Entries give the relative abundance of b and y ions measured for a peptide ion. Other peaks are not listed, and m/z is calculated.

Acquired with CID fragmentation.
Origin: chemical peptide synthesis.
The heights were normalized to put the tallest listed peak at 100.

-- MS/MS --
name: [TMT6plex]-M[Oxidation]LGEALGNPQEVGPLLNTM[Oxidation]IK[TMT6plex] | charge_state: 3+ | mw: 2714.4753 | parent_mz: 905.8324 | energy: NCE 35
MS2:
376.276  74 <y1>
377.206  11 <b1>
426.247  3 <y5^2>
482.789  11 <y6^2>
489.360  38 <y2>
490.290  12 <b2>
547.311  7 <b3>
587.857  59 <y8^2>
616.368  71 <y9^2>
636.395  27 <y3>
665.902  18 <y10^2>
676.354  15 <b4>
730.423  40 <y11^2>
737.443  22 <y4>
747.391  23 <b5>
842.979  45 <y13^2>
851.486  66 <y5>
860.475  26 <b6>
900.000  1 <y14^2>
917.496  12 <b7>
928.511  1 <y15^2>
964.570  12 <y6>
1020.572  4 <y17^2>
1031.539  100 <b8>
1077.654  3 <y7>
1085.093  7 <y18^2>
1113.604  8 <y19^2>
1128.592  4 <b9>
1174.707  34 <y8>
1231.728  66 <y9>
1256.651  10 <b10>
1330.797  5 <y10>
1385.693  11 <b11>
1484.762  59 <b12>
1541.783  27 <b13>
1751.920  4 <b15>
1865.004  3 <b16>

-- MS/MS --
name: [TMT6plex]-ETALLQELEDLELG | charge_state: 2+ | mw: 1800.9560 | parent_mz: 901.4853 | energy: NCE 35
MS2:
318.166  14 <y3>
359.213  29 <b1>
531.298  43 <b3>
644.382  86 <b4>
675.320  29 <y6>
757.466  100 <b5>
788.404  43 <y7>
885.524  100 <b6>
1014.567  86 <b7>
1045.505  14 <y9>
1127.651  86 <b8>
1256.694  86 <b9>
1271.673  14 <y11>
1371.720  57 <b10>
1484.805  57 <b11>
1613.847  14 <b12>

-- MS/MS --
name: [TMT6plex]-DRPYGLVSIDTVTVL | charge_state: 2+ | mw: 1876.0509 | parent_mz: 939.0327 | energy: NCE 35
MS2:
345.197  19 <b1>
501.298  4 <b2>
515.798  3 <b7^2>
559.314  4 <b8^2>
598.351  3 <b3>
615.856  7 <b9^2>
647.361  4 <y6>
673.369  45 <b10^2>
723.893  40 <b11^2>
760.445  9 <y7>
761.414  4 <b4>
766.938  13 <y14^2>
773.427  32 <b12^2>
818.436  4 <b5>
823.951  45 <b13^2>
847.477  7 <y8>
873.485  100 <b14^2>
946.546  1 <y9>
1030.588  11 <b7>
1059.630  4 <y10>
1116.651  3 <y11>
1117.620  7 <b8>
1230.704  7 <b9>
1279.714  1 <y12>
1345.731  5 <b10>
1376.767  1 <y13>
1446.779  4 <b11>
1532.868  8 <y14>
1545.847  5 <b12>
1646.895  4 <b13>

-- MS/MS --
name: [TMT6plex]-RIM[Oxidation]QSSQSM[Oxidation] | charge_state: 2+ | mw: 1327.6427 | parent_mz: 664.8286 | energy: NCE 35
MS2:
381.144  12 <y3>
386.271  12 <b1>
499.355  12 <b2>
538.790  38 <b7^2>
582.306  100 <b8^2>
646.391  75 <b3>
1076.572  12 <b7>

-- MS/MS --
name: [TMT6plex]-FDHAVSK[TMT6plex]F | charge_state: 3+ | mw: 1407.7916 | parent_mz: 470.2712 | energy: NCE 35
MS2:
166.086  1 <y1>
315.166  100 <b3^2>
350.684  100 <b4^2>
355.226  2 <y4^2>
377.239  3 <b1>
390.744  7 <y5^2>
400.219  39 <b5^2>
443.735  12 <b6^2>
459.274  4 <y6^2>
492.266  15 <b2>
523.344  15 <y2>
610.376  82 <y3>
622.364  1 <b7^2>
629.324  21 <b3>
700.362  7 <b4>
709.445  38 <y4>
780.482  7 <y5>

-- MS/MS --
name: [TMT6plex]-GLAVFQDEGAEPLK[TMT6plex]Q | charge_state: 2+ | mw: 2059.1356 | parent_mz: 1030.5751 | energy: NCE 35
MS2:
287.192  2 <b1>
400.276  27 <b2>
471.313  49 <b3>
504.334  11 <y2>
570.381  40 <b4>
617.418  4 <y3>
714.471  100 <y4>
717.450  27 <b5>
843.514  16 <y5>
845.508  20 <b6>
914.551  7 <y6>
960.535  78 <b7>
971.572  38 <y7>
1089.578  20 <b8>
1100.615  47 <y8>
1146.599  7 <b9>
1215.642  11 <y9>
1217.636  27 <b10>
1343.700  7 <y10>
1346.679  51 <b11>
1490.769  9 <y11>
1556.816  4 <b13>
1589.837  4 <y12>
1660.874  2 <y13>

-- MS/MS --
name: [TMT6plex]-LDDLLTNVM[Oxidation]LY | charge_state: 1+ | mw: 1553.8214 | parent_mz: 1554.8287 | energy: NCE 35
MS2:
458.281  5 <b2>
573.308  32 <b3>
686.392  18 <b4>
799.476  35 <b5>
900.524  21 <b6>
982.528  1 <y8>
1014.567  43 <b7>
1113.635  100 <b8>
1260.671  42 <b9>
1373.755  63 <b10>

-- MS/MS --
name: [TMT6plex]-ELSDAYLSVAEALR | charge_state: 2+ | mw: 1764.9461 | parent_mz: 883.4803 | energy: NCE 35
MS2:
288.203  1 <y2>
359.213  28 <b1>
472.297  15 <b2>
488.283  4 <y4>
511.287  13 <y9^2>
546.806  3 <y10^2>
559.329  12 <b3>
604.320  4 <y11^2>
647.836  9 <y12^2>
658.388  16 <y6>
674.356  100 <b4>
745.420  54 <y7>
858.504  31 <y8>
908.456  38 <b6>
1021.540  41 <b7>
1092.605  85 <y10>
1108.572  10 <b8>
1207.641  19 <b9>
1278.678  7 <b10>
1294.664  22 <y12>
1407.748  35 <y13>
1478.758  9 <b12>
1591.842  9 <b13>

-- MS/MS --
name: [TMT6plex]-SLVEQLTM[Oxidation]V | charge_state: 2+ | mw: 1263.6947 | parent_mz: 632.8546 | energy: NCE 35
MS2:
265.122  32 <y2>
366.169  44 <y3>
430.286  3 <b2>
479.253  18 <y4>
529.355  24 <b3>
607.312  18 <y5>
658.397  21 <b4>
736.355  18 <y6>
786.456  29 <b5>
899.540  100 <b6>
1000.588  79 <b7>
1147.623  3 <b8>

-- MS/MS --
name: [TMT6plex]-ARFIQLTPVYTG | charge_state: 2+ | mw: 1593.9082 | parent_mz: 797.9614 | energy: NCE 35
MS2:
301.207  3 <b1>
340.150  7 <y3>
439.219  2 <y4>
457.308  3 <b2>
479.805  3 <b6^2>
530.329  24 <b7^2>
536.271  17 <y5>
578.856  23 <b8^2>
604.377  6 <b3>
628.390  100 <b9^2>
637.319  11 <y6>
647.861  9 <y11^2>
709.922  100 <b10^2>
717.461  32 <b4>
750.403  5 <y7>
760.445  66 <b11^2>
845.519  8 <b5>
878.462  2 <y8>
958.604  19 <b6>
991.546  2 <y9>
1059.651  63 <b7>
1138.614  1 <y10>
1255.772  21 <b9>
1294.715  3 <y11>
1418.836  4 <b10>

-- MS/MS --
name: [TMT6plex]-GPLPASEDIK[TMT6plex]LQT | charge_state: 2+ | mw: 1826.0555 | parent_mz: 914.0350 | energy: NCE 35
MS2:
287.192  5 <b1>
384.244  2 <b2>
497.328  24 <b3>
594.381  1 <b4>
665.418  9 <b5>
718.466  10 <y4>
733.935  48 <b10^2>
752.450  5 <b6>
770.943  3 <y12^2>
790.477  50 <b11^2>
831.550  51 <y5>
854.506  100 <b12^2>
881.493  11 <b7>
946.577  8 <y6>
996.520  61 <b8>
1075.620  5 <y7>
1109.604  7 <b9>
1162.652  10 <y8>
1233.689  3 <y9>
1330.742  49 <y10>
1443.826  2 <y11>
1466.862  1 <b10>
1540.878  12 <y12>
1579.946  2 <b11>